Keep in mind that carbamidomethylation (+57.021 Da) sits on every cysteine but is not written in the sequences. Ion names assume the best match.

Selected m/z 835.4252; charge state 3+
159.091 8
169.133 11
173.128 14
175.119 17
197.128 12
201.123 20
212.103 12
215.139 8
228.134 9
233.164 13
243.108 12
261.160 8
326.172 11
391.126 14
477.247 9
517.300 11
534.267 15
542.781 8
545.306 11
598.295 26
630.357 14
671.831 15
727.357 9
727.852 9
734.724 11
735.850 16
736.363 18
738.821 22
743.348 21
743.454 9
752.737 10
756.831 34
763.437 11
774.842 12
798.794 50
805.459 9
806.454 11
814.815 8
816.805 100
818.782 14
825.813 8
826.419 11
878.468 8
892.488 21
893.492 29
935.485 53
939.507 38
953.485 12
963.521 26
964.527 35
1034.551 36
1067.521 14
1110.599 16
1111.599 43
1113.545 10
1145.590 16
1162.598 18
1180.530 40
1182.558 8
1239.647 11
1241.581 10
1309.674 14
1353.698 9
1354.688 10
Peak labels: [(326.172, "int DPL"), (477.247, "b(8)²⁺"), (517.300, "y(4)"), (534.267, "b(9)²⁺"), (598.295, "b(10)²⁺"), (671.831, "b(11)²⁺"), (743.348, "b(6)"), (763.437, "y(6)"), (878.468, "y(7)"), (935.485, "y(8)"), (953.485, "b(8)"), (1034.551, "y(9)"), (1067.521, "b(9)"), (1145.590, "y(10)-NH3"), (1162.598, "y(10)"), (1309.674, "y(11)")]
Peptide candidates:
- KYQAHDPLNQFQVGDFVQLEK	near certain
Mods: none
Formula: C114H170N30O34
Mass error: +1.7 ppm
Bonds covered: 10 of 20
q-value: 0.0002
Neutral mass: 2503.254 Da
Order taken from the database: K1-D6, P7-L8, F16-V17, Q18-K21

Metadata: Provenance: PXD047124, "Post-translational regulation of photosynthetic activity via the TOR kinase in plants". Sample origin: Nicotiana benthamiana. Conditions of this sample: material: leaf; treatment: AZD-8055 (TOR inhibitor); dose: 10 µM. Proteolytic enzyme: trypsin. Instrument: Q Exactive (fragmentation by HCD).